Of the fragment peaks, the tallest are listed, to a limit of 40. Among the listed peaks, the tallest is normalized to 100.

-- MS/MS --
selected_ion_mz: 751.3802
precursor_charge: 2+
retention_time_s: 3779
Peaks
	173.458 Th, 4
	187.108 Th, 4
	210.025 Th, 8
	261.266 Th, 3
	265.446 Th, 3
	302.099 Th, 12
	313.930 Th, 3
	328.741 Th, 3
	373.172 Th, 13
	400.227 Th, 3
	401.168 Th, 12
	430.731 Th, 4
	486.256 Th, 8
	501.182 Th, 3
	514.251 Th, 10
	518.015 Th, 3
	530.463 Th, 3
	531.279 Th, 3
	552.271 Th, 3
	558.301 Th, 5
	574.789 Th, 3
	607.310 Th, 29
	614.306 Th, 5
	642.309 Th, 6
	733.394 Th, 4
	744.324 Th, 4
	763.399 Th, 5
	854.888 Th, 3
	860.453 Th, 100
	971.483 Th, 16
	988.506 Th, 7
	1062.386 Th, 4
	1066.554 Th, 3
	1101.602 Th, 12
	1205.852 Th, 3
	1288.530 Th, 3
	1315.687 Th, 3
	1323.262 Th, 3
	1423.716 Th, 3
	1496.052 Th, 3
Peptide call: GEDVLQPGVPESFK
Confidence: 50%
Not ruled out: GEDVIQPGVPESFK (50%)
Fragment matches (top candidate): 302.099 = b3; 373.172 = a4; 401.168 = b4; 430.731 = y8(2+); 486.256 = a5; 514.251 = b5; 607.310 = y5; 642.309 = b6; 763.399 = y7; 860.453 = y8; 971.483 = y9-NH3; 988.506 = y9; 1101.602 = y10; 1315.687 = y12

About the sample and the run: Sample species: Dehalococcoides mccartyi CBDB1. Sample conditions: strain: CBDB1; material: cells; medium: carbonate-buffered synthetic medium with acetate, hydrogen and 1,2,3-trichlorobenzene. Protein cleavage by trypsin.